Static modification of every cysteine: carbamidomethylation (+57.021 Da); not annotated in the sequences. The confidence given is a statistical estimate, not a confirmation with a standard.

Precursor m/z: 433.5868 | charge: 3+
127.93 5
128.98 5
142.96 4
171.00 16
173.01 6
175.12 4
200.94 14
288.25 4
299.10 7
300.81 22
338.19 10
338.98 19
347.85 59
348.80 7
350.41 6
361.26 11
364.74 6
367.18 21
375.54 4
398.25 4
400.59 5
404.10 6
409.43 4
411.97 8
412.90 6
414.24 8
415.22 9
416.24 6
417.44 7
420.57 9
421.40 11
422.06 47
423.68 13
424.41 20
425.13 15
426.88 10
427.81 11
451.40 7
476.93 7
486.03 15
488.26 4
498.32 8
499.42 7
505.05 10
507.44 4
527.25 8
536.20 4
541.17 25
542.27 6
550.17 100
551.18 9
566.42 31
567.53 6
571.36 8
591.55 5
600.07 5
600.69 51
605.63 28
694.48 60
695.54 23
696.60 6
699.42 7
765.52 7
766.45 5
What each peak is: 175.12 (y1 +R), 300.81 (y5++), 364.74 (y6++ +K), 421.40 (y7++ +L), 486.03 (y8++ +E), 550.17 (y9++ +Q), 367.18 (y9+++), 600.69 (y10++ +T), 200.94 (b2 +VT), 571.36 (b5 +QEL), 699.42 (b6 +K), 350.41 (b6++), 427.81 (precursor-H2O+++)
Matches:
- VTQELKPTVQR (confidence 95%)
Modifications: none
Elemental formula: C56H99N17O18
Monoisotopic mass: 1297.7354 Da
Bond coverage: 7 of 10
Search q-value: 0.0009
Source protein: NOT1 (Tb10.70.6450, Q38C90)
Taxon: Trypanosoma brucei
Stretches of unproven order: P7-Q10

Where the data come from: Species sampled: Trypanosoma brucei. Tandem affinity purification of TAP-ERBP1 (IgG sepharose, TEV cleavage, calmodulin column, EGTA elution) from bloodstream-form T. brucei; co-purifying proteins analysed by LC-MS on an LTQ Orbitrap; label-free quantification. Recorded for this sample: material: bloodstream-form cells, affinity-purified protein complexes; extract: tandem affinity purification eluate. The proteins were cleaved with trypsin. Tandem mass spectra were obtained on LTQ Orbitrap by means of CID fragmentation. Fragments were measured at unit resolution, so match them within 0.5 m/z.